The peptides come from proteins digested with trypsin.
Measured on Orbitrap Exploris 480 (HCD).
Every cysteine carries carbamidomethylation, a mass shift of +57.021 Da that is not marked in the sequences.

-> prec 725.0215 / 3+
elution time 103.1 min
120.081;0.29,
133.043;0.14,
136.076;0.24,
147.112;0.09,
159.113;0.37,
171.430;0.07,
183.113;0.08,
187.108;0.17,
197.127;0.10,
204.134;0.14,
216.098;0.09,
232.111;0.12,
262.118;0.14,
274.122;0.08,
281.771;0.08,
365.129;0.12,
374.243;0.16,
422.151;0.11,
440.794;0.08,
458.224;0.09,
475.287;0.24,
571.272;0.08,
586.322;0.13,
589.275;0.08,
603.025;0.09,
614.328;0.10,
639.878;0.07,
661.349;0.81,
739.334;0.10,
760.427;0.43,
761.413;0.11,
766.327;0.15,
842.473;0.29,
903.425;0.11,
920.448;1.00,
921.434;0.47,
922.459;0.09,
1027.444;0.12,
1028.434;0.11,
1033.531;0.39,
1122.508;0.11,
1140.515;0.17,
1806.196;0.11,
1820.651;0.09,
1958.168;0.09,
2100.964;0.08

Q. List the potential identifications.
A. SVSQGFCFNILCVGETGLGK, confident, 99%

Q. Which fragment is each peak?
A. {"y9": 920.448, "y7": 661.349, "y8": 760.427, "y10": 1033.531, "y3 2+": 159.113, "imm. F": 120.081, "y5": 475.287, "b2": 187.108, "b10": 1140.515, "y4": 374.243, "b7": 766.327, "y2": 204.134, "internal FN": 262.118, "imm. C(cam)": 133.043, "y6-H2O": 586.322, "internal GFC": 365.129, "b9": 1027.444, "b10-H2O": 1122.508, "y9-NH3": 903.425, "internal CFN": 422.151, "internal SQ": 216.098, "y1": 147.112, "internal LC": 274.122}

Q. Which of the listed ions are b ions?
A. b2, b7, b9 and b10.

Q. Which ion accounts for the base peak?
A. For m/z 920.448, the assignment is y9: the last 9 residues (CVGETGLGK), charge 1+.

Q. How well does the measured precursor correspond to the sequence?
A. Theory gives m/z 725.0187; the error is then +3.8 ppm.